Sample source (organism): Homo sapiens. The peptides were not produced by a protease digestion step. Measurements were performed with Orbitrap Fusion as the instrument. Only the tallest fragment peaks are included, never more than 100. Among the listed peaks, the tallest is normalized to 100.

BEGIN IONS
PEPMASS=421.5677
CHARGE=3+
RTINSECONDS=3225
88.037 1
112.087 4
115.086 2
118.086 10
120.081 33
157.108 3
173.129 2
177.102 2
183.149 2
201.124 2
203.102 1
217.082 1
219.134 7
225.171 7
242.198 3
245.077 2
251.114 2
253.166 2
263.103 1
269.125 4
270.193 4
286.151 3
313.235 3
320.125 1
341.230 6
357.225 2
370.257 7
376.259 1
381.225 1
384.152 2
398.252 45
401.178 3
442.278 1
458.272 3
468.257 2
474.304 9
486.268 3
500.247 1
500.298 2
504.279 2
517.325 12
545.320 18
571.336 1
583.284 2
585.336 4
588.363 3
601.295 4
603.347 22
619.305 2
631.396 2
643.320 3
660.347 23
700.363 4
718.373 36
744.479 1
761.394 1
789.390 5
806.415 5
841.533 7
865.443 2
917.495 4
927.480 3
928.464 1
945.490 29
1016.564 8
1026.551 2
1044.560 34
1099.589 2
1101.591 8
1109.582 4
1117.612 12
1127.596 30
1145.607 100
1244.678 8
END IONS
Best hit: RIAGFDERVTV (99%)
Elemental formula: C55H91N17O17; Calculated mass: 1261.6779 Da; Precursor mass error: +2.7 ppm; Explained intensity: 85%; Backbone bonds with an ion: 9 of 10; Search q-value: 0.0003; Taxon: Homo sapiens
Matched peaks: 1145.607 b10+; 398.252 b4+; 718.373 y6+; 1044.560 b9+; 120.081 imm. F; 1127.596 b10-H2O+; 945.490 b8+; 660.347 b6+; 603.347 y5+; 545.320 b5+; 517.325 a5+; 1117.612 a10+; 118.086 y1+; 474.304 y4+; 1016.564 a9+; 370.257 a4+; 219.134 y2+; 341.230 b3+; 789.390 b7+; 112.087 imm. R-NH3; 270.193 b2+; 917.495 a8+; 585.336 y5-H2O+; 700.363 y6-H2O+; 643.320 b6-NH3+; 927.480 b8-H2O+; 286.151 int(ER); 486.268 int(ERVT); 401.178 int(DER); 242.198 a2+; 313.235 a3+; 1026.551 b9-H2O+; 865.443 y7+; 245.077 int(DE); 201.124 y2-H2O+; 357.225 int(RVT); 253.166 b2-NH3+; 500.247 int(DERV); 217.082 int(DE-CO); 761.394 a7+; 263.103 int(FD); 381.225 b4-NH3+; 320.125 int(GFD); 928.464 b8-NH3+